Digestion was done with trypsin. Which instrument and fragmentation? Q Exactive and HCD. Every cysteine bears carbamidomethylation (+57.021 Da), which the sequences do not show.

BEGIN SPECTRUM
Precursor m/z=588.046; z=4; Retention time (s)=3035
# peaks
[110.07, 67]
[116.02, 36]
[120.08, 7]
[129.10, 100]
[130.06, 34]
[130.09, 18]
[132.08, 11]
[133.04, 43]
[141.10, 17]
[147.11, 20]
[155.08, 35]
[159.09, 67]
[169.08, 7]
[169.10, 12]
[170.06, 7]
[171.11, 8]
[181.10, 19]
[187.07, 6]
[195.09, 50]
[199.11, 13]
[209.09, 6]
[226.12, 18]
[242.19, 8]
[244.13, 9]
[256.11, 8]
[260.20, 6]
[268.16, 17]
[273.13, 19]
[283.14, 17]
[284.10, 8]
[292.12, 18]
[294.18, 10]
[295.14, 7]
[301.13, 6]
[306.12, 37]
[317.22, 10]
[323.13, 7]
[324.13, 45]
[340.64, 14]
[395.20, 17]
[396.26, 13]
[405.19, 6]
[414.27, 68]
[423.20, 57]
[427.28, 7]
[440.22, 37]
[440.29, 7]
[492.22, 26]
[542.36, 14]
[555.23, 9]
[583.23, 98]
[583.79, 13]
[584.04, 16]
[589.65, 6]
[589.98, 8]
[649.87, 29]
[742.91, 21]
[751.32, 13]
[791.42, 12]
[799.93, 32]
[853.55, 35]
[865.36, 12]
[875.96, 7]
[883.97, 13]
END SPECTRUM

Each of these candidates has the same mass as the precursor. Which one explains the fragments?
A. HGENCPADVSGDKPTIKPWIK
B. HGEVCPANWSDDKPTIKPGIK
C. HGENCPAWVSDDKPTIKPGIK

Answer: B (HGEVCPANWSDDKPTIKPGIK).

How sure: very strong
Peak assignments:
H immonium: 110.07
y1-18: 129.10
y1-17: 130.09
C(cam) immonium: 133.04
internal PA-28: 141.10
y1: 147.11
internal PG: 155.08
W immonium: 159.09
internal PA: 169.10
internal GI: 171.11
internal PT-18: 181.10
internal GE: 187.07
b2: 195.09
internal PT: 199.11
y2-18: 242.19
internal DK: 244.13
y2: 260.20
internal PGI: 268.16
internal NW-28: 273.13
internal PAN: 283.14
b5^2: 292.12
internal NW: 301.13
b3-18: 306.12
y3: 317.22
b3: 324.13
b6^2: 340.64
a4: 395.20
y4-18: 396.26
b4-18: 405.19
y4: 414.27
b4: 423.20
y8^2: 427.28
internal KPTI: 440.29
y5: 542.36
a5: 555.23
b5: 583.23
parent-17^4: 583.79
parent-17^4 iso1: 584.04
y16^3: 589.65
y16^3 iso1: 589.98
y12^2: 649.87
y13^2: 742.91
b7: 751.32
y14-17^2: 791.42
y14^2: 799.93
y8: 853.55
b8: 865.36
y16^2: 883.97